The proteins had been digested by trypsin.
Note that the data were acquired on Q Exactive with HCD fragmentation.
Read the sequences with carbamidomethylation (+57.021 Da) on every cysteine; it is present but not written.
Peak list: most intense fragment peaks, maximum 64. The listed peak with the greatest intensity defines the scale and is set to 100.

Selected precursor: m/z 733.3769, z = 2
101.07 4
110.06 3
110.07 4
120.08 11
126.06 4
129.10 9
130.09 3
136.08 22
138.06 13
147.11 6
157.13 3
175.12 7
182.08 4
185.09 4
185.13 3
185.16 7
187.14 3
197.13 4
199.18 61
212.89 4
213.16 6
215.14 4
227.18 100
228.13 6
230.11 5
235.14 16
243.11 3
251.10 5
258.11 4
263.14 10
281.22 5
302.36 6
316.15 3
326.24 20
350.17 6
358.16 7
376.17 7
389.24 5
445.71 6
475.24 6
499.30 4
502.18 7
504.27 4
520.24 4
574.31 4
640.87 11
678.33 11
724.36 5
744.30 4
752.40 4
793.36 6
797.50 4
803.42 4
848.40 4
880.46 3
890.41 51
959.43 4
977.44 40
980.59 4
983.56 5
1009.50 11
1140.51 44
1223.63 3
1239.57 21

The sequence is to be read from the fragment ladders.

With m/z 733.3769 and charge 2+, the precursor has a neutral mass of 1464.739 Da.

Here is the y series, read from the C-terminus and starting from water plus a proton (19.018):
y1 147.11: +128.09 = K
y3 389.24: +242.13 = possibly E + L/I, or K + N
y4 504.27: +115.03 = D
y6 678.33: +174.06 = maybe S + S
y7 793.36: +115.03 = D
y8 890.41: +97.05 = P
y9 977.44: +87.03 = S
y10 1140.51: +163.07 = Y
y11 1239.57: +99.06 = V
How far from the last y ion to MH+? 226.18 = maybe L/I + L/I

Series: b; read from: N-terminus; start: a proton (1.007):
b2 227.18: +226.17 = maybe L/I + L/I
b3 326.24: +99.06 = V

What the steps support is [gap 226.17]VYSPD[gap 174.06]D[gap 242.13]K; they leave the rest open.

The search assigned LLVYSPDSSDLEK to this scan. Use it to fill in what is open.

- LL: calculated 226.168, observed 226.17
- SS: calculated 174.064, observed 174.06
- LE: calculated 242.127, observed 242.13
Its calculated mass is 1464.735 Da, and the precursor gives 1464.739.

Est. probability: 99%
Fragment ions:
ion	m/z
y1-H2O	129.10
y1-NH3	130.09
Imm-Y	136.08
y1	147.11
internal-SP	185.09
internal-LV-CO	185.16
a2	199.18
internal-LV	213.16
b2	227.18
internal-VY-CO	235.14
internal-YS	251.10
internal-VY	263.14
internal-SDL	316.15
b3	326.24
internal-VYS	350.17
internal-DLE	358.16
y3	389.24
y8^2+	445.71
internal-PDSSD	502.18
y4	504.27
y6	678.33
precursor-H2O^2+	724.36
y7	793.36
y8	890.41
y9-H2O	959.43
y9	977.44
y10	1140.51
y11	1239.57